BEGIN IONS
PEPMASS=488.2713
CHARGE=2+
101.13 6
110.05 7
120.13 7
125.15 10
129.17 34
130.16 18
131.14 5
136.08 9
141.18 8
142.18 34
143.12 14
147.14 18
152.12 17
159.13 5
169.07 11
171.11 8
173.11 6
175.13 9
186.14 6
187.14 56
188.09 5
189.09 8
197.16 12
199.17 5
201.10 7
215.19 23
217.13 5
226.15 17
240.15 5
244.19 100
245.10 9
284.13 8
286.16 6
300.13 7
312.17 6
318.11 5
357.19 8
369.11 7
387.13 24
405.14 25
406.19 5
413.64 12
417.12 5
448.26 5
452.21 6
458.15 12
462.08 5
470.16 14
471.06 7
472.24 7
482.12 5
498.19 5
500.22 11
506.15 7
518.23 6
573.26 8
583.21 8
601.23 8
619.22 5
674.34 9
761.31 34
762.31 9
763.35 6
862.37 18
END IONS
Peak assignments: {"147.14": "y1 +K", "357.19": "y3 +PI", "458.15": "y4 +T", "573.26": "y5 +N[Deamidated]", "761.31": "y7 +TS", "862.37": "y8 +T", "215.19": "b2 +IT", "518.23": "b5 +TSN[Deamidated]", "619.22": "b6 +T", "129.17": "y1-18", "197.16": "b2-18", "500.22": "b5-18", "601.23": "b6-18", "187.14": "a2", "762.31": "y7+i"}
Proposed peptide: ITTSN[Deamidated]TPIK
How sure: 50%
Competing matches: ITTSN[Deamidated]TIPK [50%]
Two adjacent residues could be the other way round.
Measured neutral mass: 974.528 Da

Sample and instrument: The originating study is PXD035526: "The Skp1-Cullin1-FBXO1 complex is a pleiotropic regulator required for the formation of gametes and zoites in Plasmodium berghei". Species sampled: Plasmodium berghei anka. Fragment masses are of low resolution, good to about 0.5 m/z.